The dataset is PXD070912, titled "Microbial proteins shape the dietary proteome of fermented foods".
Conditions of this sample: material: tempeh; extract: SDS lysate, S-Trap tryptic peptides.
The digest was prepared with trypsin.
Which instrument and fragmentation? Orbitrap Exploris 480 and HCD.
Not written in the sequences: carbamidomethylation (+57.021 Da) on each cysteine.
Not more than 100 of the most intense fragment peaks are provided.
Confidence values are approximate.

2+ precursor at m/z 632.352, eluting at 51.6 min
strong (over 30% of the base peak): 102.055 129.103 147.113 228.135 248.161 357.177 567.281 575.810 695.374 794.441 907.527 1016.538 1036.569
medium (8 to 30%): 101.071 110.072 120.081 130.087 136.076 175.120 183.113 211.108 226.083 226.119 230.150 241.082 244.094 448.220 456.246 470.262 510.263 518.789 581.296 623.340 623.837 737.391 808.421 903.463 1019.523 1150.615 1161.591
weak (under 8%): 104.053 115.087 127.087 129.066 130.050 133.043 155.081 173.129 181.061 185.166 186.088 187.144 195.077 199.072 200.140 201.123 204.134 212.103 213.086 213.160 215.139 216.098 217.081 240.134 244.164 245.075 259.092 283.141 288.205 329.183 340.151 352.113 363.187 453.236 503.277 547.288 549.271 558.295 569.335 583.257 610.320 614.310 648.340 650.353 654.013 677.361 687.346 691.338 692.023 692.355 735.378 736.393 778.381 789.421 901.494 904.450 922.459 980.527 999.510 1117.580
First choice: INELVKGFDTK, near certain, 99%
PTMs: none | Molecular formula: C57H94N14O18 | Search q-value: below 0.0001 | Observed mass: 1262.689 Da | Stretches of unproven order: G7-F8
Peak identities:
- 248.16: y2
- 129.10: y1-H2O
- 357.18: b3
- 1016.54: b9
- 575.81: y10²⁺
- 794.44: y7
- 102.06: imm E
- 567.28: y5
- 695.37: y6
- 147.11: y1
- 1036.57: y9
- 228.14: b2
- 907.53: y8
- 244.09: NE internal
- 1150.62: y10
- 623.84: p-NH3²⁺
- 470.26: b4
- 120.08: imm F
- 130.09: y1-NH3
- 518.79: y9²⁺
- 230.15: y2-H2O
- 456.25: NELV internal
- 448.22: KGFD internal
- 226.08: NE-H2O internal
- 211.11: b2-NH3
- 569.34: b5
- 200.14: a2
- 199.07: DT-H2O internal
- 185.17: LV-CO internal
- 217.08: DT internal
- 216.10: NE-CO internal
- 677.36: y6-H2O
- 453.24: b4-NH3
- 549.27: y5-H2O
- 363.19: y3
- 340.15: b3-NH3
- 999.51: b9-NH3
- 329.18: a3
- 213.16: LV internal